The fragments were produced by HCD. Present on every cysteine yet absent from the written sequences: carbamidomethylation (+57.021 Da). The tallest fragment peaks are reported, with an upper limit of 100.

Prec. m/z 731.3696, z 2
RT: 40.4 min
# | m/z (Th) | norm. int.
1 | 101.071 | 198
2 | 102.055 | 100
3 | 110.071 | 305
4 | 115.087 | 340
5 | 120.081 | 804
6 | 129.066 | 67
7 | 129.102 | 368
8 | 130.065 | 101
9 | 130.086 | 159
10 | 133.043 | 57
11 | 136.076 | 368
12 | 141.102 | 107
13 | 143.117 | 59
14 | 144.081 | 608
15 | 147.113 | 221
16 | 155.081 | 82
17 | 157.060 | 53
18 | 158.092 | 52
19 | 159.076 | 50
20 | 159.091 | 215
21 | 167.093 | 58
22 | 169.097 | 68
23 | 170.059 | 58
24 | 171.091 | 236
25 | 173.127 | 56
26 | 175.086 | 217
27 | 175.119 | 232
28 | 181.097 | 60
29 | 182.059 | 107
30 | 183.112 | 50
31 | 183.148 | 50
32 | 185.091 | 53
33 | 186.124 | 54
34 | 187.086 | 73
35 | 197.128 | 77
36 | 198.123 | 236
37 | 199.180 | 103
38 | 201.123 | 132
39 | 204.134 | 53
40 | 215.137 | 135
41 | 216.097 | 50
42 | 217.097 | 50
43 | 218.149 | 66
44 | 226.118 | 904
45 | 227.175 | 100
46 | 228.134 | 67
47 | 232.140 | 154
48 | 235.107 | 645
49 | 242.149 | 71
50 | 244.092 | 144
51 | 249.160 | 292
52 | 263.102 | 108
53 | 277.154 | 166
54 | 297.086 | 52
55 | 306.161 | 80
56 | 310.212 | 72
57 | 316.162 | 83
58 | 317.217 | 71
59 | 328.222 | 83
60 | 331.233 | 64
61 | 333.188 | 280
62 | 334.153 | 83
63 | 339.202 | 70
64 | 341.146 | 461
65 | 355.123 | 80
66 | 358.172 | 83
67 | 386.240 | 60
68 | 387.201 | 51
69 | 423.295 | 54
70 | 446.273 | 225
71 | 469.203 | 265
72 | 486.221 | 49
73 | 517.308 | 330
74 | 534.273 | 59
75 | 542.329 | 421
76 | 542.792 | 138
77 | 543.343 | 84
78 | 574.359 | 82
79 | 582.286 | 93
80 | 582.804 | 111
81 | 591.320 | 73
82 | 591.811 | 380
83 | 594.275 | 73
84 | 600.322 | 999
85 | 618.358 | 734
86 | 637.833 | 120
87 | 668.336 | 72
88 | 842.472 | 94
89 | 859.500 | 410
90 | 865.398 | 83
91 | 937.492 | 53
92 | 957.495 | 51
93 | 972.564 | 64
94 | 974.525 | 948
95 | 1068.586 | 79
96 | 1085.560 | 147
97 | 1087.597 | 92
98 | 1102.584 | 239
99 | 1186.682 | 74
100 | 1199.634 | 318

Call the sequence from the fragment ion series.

With m/z 731.3696 and charge 2+, the precursor has a neutral mass of 1460.725 Da.

Stepping through the y ions from the C-terminus, beginning from water plus a proton (19.018):
y1 175.119: +156.101 = R
y2 232.140: +57.021 = G
y3 333.188: +101.048 = T
y4 446.273: +113.085 = L/I
y5 517.308: +71.035 = A
y6 618.358: +101.050 = T
y8 859.500: +241.142 = perhaps L/I + Q (order unknown)
y9 974.525: +115.025 = D
y10 1102.584: +128.059 = Q
y11 1199.634: +97.050 = P
Last y -> MH+ (whole peptide): 262.10 = perhaps D + F, or M + M (order unknown)

Combined: (262.10 Da)PQD(241.142 Da)TALTGR. These steps give only the mass of each gap. Leu and Ile weigh the same, so both are written L.

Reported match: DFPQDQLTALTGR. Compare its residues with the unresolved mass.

262.10 Da is DF, whose residues add up to 262.095.
241.142 Da is QL, whose residues add up to 241.143.
The whole peptide comes to 1460.726 Da, against 1460.725 measured.

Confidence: high, 99%
Explained peaks:
| m/z | ion |
|---|---|
| 101.07 | Q immonium |
| 120.08 | F immonium |
| 158.09 | y1-NH3 |
| 159.08 | internal-TG |
| 175.12 | y1 |
| 197.13 | internal-LT-H2O |
| 198.12 | internal-PQ-CO |
| 215.14 | internal-LT |
| 216.10 | internal-QD-CO |
| 226.12 | internal-PQ |
| 232.14 | y2 |
| 235.11 | a2 |
| 242.15 | internal-QL |
| 244.09 | internal-QD |
| 263.10 | b2 |
| 316.16 | y3-NH3 |
| 333.19 | y3 |
| 341.15 | internal-PQD |
| 446.27 | y4 |
| 469.20 | internal-PQDQ |
| 517.31 | y5 |
| 542.79 | y10-H2O 2+ |
| 582.29 | internal-PQDQL |
| 591.32 | y11-H2O 2+ |
| 591.81 | y11-NH3 2+ |
| 600.32 | y11 2+ |
| 618.36 | y6 |
| 842.47 | y8-NH3 |
| 859.50 | y8 |
| 957.50 | y9-NH3 |
| 974.53 | y9 |
| 1085.56 | y10-NH3 |
| 1102.58 | y10 |
| 1199.63 | y11 |